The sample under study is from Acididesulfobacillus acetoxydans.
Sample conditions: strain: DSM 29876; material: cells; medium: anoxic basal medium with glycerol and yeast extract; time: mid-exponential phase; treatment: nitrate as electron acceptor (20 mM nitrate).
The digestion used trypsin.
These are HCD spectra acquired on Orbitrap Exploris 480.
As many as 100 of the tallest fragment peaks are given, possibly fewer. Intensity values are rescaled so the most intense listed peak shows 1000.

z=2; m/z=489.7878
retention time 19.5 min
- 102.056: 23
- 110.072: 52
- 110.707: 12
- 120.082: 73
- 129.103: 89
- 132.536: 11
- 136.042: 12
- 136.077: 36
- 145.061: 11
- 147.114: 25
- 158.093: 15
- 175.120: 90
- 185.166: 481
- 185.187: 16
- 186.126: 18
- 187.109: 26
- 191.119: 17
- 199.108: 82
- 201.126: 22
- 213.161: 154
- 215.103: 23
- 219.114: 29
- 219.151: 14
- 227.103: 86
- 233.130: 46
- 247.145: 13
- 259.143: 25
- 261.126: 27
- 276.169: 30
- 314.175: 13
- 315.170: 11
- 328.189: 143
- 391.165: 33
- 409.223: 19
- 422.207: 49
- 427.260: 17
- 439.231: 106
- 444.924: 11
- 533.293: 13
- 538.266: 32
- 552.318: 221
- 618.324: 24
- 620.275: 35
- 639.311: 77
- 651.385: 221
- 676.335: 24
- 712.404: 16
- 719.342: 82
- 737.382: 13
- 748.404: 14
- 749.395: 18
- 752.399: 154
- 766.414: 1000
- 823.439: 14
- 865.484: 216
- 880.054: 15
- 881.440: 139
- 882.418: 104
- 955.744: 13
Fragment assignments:
y1 +R	175.120
y2 +T	276.169
y3 +Y	439.231
y4 +I	552.318
y5 +V	651.385
y6 +D	766.414
y7 +V	865.484
b2 +IV	213.161
b3 +D	328.189
b4 +V	427.260
y1-17	158.093
y2-17	259.143
y3-17	422.207
y6-18	748.404
y6-17	749.395
a2	185.166
int. VD-28	187.109
int. VD	215.103
int. VDV	314.175
immonium Y	136.077
Match: IVDVIYTR (firm)
Formula: C45H75N11O13 | Monoisotopic mass: 977.5546 Da | Mass error: +6.6 ppm | Intensity explained: 66% | From protein: Putative gluconeogenesis factor (DEACI_0316, A0A8S0W6B2) | Organism: Acididesulfobacillus acetoxydans | Observed mass: 977.561 Da